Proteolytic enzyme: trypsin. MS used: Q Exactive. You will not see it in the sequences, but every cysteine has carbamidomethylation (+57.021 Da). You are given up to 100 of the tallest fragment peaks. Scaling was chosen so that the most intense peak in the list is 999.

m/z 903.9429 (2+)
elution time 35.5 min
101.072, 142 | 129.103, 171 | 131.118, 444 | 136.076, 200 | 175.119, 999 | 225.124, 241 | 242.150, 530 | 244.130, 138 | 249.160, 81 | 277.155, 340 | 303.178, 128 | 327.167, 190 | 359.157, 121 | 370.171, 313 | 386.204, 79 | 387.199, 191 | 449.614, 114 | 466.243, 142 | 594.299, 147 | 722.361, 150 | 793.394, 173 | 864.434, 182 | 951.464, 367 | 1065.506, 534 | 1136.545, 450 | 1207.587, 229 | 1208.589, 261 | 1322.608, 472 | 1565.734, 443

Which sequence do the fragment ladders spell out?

In neutral form, the 2+ precursor at m/z 903.9429 has a mass of 1805.871 Da.

The y series goes from the C-terminus, and its starting value is water plus a proton (19.018):
y1 175.119: +156.101 = R
y2 303.178: +128.059 = Q
y3 466.243: +163.065 = Y
y4 594.299: +128.056 = Q
y5 722.361: +128.062 = Q
y6 793.394: +71.033 = A
y7 864.434: +71.040 = A
y8 951.464: +87.030 = S
y9 1065.506: +114.042 = N
y10 1136.545: +71.039 = A
y11 1207.587: +71.042 = A
y12 1322.608: +115.021 = D
y? 1565.734: +243.126 = tentatively D + K, or R + S, order unknown
From the final y ion to the full peptide (MH+): 241.14 = tentatively L/I + Q, order unknown

b ladder, starting at 1.007 for a proton, read from the N-terminus:
b2 242.150: +241.143 = tentatively L/I + Q, order unknown
b4 386.204: +144.054 = tentatively G + S, order unknown

Across the two ladders, b 386.204 to the complement of y 1322.608: 99.07 = V

What the steps support is <241.143><144.054>VDAANSAAQQYQR; they leave the rest open.

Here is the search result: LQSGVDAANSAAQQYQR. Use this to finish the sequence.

- LQ: calculated 241.143, observed 241.143
- SG: calculated 144.053, observed 144.054
Whole peptide: calculated 1805.866 Da, measured 1805.871.

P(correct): 0.99
Explained peaks:
- y1, 175.119
- y2, 303.178
- y3, 466.243
- y4, 594.299
- y5, 722.361
- y6, 793.394
- y7, 864.434
- y8, 951.464
- y9, 1065.506
- y10, 1136.545
- y11, 1207.587
- y12, 1322.608
- y15, 1565.734
- b2, 242.150
- b4, 386.204
- b2-NH3, 225.124
- internal SGV, 244.130
- internal SGVD, 359.157
- imm. Q, 101.072
- imm. Y, 136.076
- y11 isotope, 1208.589